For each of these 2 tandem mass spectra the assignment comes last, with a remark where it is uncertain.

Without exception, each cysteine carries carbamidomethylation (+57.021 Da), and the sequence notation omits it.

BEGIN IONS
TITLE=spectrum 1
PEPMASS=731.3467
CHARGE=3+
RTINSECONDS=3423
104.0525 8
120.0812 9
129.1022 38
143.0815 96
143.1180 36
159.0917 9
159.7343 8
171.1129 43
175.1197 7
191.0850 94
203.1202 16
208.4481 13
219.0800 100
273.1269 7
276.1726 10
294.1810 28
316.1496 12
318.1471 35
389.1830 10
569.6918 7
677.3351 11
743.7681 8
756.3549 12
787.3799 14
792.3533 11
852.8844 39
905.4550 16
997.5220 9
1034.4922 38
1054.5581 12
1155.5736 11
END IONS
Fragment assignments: M immonium = 104.05, F immonium = 120.08, y(1)-H2O = 129.10, VA-CO internal = 143.12, VA internal = 171.11, a(2) = 191.09, b(2) = 219.08, y(2)-H2O = 276.17, y(2) = 294.18, b(3) = 318.15, b(4) = 389.18, y(12)-H2O^2 = 677.34, y(6) = 756.35, y(14)^2 = 787.38, y(15)^2 = 852.88, y(8) = 997.52, y(9) = 1054.56
Peptide: SMVAVMDSDTTGKLGFEEFK (confidence 0.90)
Error: +0.3 ppm | Share of listed intensity explained: 66% | Measured neutral mass: 2191.018 Da

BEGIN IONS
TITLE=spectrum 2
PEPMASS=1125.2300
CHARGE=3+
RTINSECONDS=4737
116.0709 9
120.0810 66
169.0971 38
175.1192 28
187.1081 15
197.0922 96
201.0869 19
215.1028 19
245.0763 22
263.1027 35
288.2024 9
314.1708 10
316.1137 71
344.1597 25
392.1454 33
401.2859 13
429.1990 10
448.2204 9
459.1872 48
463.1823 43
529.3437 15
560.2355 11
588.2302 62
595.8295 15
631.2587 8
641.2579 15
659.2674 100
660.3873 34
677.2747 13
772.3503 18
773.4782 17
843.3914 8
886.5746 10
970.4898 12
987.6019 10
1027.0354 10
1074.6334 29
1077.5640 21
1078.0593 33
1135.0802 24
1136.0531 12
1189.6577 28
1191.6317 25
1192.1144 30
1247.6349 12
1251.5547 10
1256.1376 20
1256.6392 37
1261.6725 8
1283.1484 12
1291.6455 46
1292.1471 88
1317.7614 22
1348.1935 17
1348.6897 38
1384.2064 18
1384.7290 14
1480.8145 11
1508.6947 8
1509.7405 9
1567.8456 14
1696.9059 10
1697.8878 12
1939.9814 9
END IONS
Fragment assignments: F immonium = 120.08, y(3) = 448.22, b(12)^2 = 595.83, y(10) = 1251.55, y(13) = 1508.69
Peptide: LHGGIDILVSNAAVNPFFGSLMDVTEEVWDK (confidence 0.30); alternatively LHGGIDILVSNAAVNPFFGSIMDVTEEVWDK (confidence 0.30)
I/L variants: identical fragment masses.
Measured neutral mass: 3372.668 Da

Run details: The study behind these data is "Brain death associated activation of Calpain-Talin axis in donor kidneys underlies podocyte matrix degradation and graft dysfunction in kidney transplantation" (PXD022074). Organism(s): Homo sapiens. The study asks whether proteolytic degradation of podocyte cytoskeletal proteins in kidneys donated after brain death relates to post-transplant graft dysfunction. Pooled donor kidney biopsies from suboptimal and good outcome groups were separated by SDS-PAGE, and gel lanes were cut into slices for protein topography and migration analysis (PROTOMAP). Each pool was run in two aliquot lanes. Sample conditions: run type: fraction series; material: kidney cortex biopsy, pooled; fraction: gel slice 18. enzyme=trypsin. The mass spectrometer used for acquisition was Q Exactive HF.